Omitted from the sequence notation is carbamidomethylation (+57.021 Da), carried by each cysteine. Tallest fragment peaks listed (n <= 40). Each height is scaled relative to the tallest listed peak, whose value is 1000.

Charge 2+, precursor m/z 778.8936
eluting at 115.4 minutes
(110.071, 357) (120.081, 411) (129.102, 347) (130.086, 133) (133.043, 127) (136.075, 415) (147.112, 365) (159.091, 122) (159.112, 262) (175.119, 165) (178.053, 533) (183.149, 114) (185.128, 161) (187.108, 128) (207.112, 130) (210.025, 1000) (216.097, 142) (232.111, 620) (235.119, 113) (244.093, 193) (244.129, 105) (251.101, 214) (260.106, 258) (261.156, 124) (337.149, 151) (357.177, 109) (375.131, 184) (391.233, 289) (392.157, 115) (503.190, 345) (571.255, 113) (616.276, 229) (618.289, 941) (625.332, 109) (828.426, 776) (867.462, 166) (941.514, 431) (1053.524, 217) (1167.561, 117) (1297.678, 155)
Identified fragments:
y1 +K: 147.112
y5: 618.289
y7 +PL: 828.426
y8 +L: 941.514
y11 +DQI: 1297.678
b2 +CV: 260.106
b3 +D: 375.131
b4 +Q: 503.190
b5 +I: 616.276
y1-18: 129.102
y1-17: 130.086
a1: 133.043
a2: 232.111
internal DQ-28: 216.097
internal DQ: 244.093
internal DQI: 357.177
Proposed peptide: CVDQILPLPENMK, 0.98
Calculated mass: 1555.7738 Da
Backbone bonds with an ion: 7 of 12
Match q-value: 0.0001
Precursor neutral mass: 1555.773 Da

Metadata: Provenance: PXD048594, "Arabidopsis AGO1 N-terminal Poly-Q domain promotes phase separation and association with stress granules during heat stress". The material is from Arabidopsis thaliana. The sample: material: seedlings, GFP immunoprecipitate. Enzymatic digestion was performed using trypsin. What were the spectra measured on? Q Exactive Plus.